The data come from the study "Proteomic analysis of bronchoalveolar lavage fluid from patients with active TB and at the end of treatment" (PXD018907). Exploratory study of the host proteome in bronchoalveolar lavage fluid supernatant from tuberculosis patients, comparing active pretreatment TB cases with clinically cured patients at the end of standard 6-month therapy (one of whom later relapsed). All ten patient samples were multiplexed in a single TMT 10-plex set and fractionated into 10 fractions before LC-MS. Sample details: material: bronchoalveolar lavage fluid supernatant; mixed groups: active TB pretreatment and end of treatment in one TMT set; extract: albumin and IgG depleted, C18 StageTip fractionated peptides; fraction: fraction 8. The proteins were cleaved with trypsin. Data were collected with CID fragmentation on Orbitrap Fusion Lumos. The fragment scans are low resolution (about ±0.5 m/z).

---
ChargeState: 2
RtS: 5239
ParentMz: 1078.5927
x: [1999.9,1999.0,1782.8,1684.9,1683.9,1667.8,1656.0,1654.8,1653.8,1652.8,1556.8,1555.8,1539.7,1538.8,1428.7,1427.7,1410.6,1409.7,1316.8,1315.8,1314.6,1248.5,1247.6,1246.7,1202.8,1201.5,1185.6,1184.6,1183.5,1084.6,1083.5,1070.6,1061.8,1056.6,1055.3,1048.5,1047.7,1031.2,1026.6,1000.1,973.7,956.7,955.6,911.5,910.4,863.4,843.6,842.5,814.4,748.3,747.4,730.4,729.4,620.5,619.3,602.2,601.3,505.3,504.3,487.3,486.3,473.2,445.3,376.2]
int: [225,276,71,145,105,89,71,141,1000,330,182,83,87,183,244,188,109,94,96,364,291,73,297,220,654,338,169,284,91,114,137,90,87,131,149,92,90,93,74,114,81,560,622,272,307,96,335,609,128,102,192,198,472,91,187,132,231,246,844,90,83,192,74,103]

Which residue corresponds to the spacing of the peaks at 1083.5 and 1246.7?
Observed difference: 163.2. Matching residue: tyrosine (Y). Residue mass: 163.1.

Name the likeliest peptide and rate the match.
[TMT6plex]-SGVQQLIQYYQDQK[TMT6plex], probability 0.99

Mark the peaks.
y1+ at 376.2, a3+ at 445.3, b3+ at 473.2, y2-H2O+ at 486.3, y2-NH3+ at 487.3, y2+ at 504.3, y2+ isotope at 505.3, b4+ at 601.3, y3+ at 619.3, y3+ isotope at 620.5, b5+ at 729.4, b5+ isotope at 730.4, y4+ at 747.4, y4+ isotope at 748.3, a6+ at 814.4, b6+ at 842.5, b6+ isotope at 843.6, y5+ at 910.4, b7+ at 955.6, b8+ at 1083.5, b8+ isotope at 1084.6, y7-H2O+ at 1183.5, y7-NH3+ at 1184.6, y7-NH3+ isotope at 1185.6, y7+ at 1201.5, b9+ at 1246.7, y8+ at 1314.6, b10+ at 1409.7, y9-NH3+ at 1410.6, y9+ at 1427.7, y10-NH3+ at 1538.8, y10-NH3+ isotope at 1539.7, y10+ at 1555.8, b12+ at 1652.8, y11+ at 1683.9, y12+ at 1782.8